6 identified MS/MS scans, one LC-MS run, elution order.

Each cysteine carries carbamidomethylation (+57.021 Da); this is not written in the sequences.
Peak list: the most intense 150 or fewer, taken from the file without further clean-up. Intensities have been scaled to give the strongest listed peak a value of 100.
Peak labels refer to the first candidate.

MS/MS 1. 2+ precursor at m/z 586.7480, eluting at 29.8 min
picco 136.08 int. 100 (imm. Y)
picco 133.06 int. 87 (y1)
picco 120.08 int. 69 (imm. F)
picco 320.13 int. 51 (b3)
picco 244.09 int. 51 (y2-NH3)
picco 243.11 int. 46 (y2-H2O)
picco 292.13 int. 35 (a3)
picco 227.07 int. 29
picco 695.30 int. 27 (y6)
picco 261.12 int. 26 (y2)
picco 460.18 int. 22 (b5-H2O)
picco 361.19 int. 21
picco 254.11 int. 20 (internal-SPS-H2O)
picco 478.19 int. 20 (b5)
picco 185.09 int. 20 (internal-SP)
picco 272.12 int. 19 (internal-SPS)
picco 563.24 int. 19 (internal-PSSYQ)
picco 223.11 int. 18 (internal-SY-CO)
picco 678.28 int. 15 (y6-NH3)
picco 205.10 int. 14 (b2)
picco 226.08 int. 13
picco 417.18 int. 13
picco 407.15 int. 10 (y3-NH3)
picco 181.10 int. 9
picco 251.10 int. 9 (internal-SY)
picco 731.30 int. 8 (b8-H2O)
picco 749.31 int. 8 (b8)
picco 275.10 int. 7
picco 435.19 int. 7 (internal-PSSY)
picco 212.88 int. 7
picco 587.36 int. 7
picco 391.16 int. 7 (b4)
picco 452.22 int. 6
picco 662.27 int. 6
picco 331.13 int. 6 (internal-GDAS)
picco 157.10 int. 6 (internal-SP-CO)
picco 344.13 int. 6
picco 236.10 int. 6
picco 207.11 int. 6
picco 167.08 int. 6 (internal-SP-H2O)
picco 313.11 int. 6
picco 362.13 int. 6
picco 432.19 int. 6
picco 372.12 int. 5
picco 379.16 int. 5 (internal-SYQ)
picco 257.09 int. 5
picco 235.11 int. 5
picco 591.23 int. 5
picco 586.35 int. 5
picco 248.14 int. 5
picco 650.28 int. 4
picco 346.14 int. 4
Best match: FGDASPSSYQN
Conf.: confident, 99%
Order not fixed by the main ion series: F1-G2, P6-S8

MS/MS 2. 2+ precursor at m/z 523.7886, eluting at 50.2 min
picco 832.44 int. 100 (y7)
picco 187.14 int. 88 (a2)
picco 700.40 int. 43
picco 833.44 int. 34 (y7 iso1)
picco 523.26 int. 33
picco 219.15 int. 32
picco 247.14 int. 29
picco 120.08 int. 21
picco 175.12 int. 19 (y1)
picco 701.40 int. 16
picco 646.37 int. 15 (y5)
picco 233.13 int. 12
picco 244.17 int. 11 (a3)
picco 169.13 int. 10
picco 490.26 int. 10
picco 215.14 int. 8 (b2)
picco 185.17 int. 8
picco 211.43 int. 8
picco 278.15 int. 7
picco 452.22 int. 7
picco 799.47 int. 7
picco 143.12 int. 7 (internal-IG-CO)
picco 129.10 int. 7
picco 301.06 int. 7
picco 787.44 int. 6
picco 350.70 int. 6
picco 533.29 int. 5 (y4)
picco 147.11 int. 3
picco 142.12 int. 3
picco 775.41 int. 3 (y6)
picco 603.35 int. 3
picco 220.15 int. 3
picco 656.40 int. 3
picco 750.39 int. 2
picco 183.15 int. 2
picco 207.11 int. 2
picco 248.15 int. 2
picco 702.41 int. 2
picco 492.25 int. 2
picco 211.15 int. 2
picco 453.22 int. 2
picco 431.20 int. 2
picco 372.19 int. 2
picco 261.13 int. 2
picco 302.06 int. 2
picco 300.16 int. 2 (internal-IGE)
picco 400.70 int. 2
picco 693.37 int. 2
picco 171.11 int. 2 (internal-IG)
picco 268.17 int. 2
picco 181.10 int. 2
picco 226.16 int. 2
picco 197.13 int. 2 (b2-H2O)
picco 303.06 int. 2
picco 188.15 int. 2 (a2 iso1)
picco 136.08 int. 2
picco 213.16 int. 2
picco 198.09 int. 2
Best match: TIGELNLMR
Conf.: confident, 99%
Order not fixed by the main ion series: T1-I2, N6-M8
Likely also present: VFVPLTVDR, 2+, precursor 523.31. Ions: 247.14 (b2); 490.26 (y4); 603.35 (y5); 700.40 (y6); 799.47 (y7)

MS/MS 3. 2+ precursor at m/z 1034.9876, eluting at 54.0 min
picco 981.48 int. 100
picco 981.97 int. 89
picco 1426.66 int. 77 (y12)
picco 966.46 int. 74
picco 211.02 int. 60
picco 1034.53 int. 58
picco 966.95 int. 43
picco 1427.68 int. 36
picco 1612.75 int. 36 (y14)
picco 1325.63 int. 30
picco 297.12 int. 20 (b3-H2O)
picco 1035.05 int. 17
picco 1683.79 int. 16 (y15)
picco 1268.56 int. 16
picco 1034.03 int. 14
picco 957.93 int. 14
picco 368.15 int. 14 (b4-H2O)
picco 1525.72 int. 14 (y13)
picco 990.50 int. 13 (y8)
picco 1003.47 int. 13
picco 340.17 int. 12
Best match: EQGAASVTGYDLSQNMLER
Conf.: probable, 90%
Order not fixed by the main ion series: E1-A4, T8-D11, L12-R19

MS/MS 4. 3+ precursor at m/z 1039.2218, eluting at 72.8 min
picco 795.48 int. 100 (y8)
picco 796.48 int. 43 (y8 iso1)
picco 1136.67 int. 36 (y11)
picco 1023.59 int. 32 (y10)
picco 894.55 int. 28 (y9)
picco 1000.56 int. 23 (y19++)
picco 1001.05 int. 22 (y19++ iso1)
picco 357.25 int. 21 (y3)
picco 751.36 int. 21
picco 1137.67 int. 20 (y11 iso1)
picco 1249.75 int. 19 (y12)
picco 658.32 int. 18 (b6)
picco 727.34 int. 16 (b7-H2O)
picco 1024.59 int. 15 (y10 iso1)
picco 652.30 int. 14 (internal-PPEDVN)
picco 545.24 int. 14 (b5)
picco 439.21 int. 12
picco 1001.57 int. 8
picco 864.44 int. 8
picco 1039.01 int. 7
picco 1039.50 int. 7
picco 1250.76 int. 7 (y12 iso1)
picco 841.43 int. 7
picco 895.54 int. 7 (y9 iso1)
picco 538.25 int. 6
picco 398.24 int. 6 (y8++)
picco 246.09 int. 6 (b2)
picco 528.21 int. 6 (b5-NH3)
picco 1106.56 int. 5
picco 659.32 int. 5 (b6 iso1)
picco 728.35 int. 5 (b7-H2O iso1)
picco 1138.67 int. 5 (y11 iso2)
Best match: MNIDAISIGSNPPEDVNVIIEVPVGGQPIK
Conf.: probable, 90%
Order not fixed by the main ion series: M1-N2, I3-A5, S7-N11, P12-V18, P23-Q27, P28-K30

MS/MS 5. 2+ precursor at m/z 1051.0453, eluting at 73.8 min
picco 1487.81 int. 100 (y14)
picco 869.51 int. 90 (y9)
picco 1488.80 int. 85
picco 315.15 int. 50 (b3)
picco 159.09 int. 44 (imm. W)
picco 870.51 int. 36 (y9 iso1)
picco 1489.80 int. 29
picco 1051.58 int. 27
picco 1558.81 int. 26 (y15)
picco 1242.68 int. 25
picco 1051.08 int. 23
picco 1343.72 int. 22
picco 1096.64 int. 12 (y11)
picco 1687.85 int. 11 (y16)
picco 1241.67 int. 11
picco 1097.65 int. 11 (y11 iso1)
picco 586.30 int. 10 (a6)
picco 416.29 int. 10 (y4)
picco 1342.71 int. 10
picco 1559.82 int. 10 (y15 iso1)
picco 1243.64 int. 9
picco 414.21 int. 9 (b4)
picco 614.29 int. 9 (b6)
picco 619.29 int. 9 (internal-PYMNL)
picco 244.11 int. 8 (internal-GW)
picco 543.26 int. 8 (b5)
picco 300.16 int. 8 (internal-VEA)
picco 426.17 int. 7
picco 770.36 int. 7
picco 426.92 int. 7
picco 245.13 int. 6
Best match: AGWVEAPYMNLPAGLDGIVK
Conf.: probable, 90%
Order not fixed by the main ion series: A1-W3, P7-M9, N10-L11, P12-D16, G17-K20

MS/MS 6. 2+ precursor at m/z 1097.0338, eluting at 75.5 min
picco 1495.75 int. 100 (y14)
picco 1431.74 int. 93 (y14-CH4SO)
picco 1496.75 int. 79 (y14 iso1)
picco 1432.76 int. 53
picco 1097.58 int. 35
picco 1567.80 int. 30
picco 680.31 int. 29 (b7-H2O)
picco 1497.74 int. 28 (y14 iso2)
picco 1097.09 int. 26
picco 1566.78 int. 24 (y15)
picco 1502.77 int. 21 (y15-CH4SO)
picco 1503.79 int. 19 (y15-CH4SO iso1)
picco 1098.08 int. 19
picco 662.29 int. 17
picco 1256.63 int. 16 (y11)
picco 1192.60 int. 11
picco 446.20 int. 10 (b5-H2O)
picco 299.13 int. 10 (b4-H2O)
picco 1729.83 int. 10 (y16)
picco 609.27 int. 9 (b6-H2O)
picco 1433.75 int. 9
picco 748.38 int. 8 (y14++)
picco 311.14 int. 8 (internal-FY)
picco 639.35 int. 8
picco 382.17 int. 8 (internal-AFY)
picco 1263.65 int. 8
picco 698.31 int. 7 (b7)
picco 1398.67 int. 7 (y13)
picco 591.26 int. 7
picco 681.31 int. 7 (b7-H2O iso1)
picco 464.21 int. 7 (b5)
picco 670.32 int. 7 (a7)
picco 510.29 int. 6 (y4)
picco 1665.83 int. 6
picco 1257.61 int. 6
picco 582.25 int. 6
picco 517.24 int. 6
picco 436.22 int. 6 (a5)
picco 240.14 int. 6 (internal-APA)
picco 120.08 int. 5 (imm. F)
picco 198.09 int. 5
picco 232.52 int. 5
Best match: TGSAFYAPAASAIQM(ox)AESYLK
Conf.: probable, 90%
Order not fixed by the main ion series: T1-F5, S11-E17, S18-K21

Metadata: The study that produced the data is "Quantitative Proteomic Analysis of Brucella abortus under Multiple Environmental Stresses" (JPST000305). The sample is from Brucella abortus. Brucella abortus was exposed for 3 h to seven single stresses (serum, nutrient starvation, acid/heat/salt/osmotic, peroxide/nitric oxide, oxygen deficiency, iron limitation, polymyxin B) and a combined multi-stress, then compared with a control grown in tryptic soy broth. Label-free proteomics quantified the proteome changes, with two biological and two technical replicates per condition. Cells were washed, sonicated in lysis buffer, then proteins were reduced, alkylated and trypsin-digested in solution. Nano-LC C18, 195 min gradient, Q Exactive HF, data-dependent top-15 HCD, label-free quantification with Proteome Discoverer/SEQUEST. Sample conditions: strain: 104-M; material: cells. The digest was prepared with trypsin.